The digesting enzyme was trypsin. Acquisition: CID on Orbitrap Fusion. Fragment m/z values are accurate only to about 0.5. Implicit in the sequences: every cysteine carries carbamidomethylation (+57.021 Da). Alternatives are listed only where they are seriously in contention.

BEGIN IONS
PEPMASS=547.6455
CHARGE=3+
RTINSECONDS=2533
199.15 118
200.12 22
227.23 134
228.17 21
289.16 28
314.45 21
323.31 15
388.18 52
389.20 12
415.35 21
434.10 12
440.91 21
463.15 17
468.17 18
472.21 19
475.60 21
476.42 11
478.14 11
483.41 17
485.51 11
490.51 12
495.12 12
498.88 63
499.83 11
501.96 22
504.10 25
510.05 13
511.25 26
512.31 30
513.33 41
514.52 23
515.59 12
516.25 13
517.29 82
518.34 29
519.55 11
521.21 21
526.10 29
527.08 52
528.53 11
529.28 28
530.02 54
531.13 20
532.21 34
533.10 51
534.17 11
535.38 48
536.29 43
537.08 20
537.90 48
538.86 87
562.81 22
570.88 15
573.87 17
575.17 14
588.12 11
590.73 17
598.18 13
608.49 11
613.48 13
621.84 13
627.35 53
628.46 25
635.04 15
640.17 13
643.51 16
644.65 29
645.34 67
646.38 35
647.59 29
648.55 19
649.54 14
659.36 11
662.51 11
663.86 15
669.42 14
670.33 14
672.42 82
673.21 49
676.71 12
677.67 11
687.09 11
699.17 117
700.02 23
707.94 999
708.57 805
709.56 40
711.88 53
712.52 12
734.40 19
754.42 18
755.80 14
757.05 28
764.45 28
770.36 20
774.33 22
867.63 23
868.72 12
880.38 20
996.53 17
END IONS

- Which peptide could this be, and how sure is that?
  LIAGAKAEIEQEVNR, very strong, 99%

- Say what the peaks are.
  m/z 707.94: y(13)++
m/z 227.23: b(2)
m/z 199.15: a(2)
m/z 699.17: y(13)-H2O++ or y(13)-NH3++
m/z 672.42: y(12)++
m/z 517.29: y(4)
m/z 645.34: y(5)
m/z 498.88: b(10)++
m/z 388.18: y(3)
m/z 646.38: y(5) isotope
m/z 518.34: y(4) isotope
m/z 764.45: y(14)++
m/z 289.16: y(2)
m/z 867.63: b(9)
m/z 774.33: y(6)
m/z 562.81: b(11)++
m/z 389.20: y(3) isotope
m/z 868.72: b(9) isotope

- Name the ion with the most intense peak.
  Peak at m/z 707.94, assigned y(13)++: the last 13 residues (AGAKAEIEQEVNR), charge 2+.

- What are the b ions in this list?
  b2, b9, b10 and b11.

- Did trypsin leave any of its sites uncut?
  After K6; 1 in total.

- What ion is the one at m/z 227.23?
  m/z 227.23 is b(2): the first 2 residues (LI), charge 1+.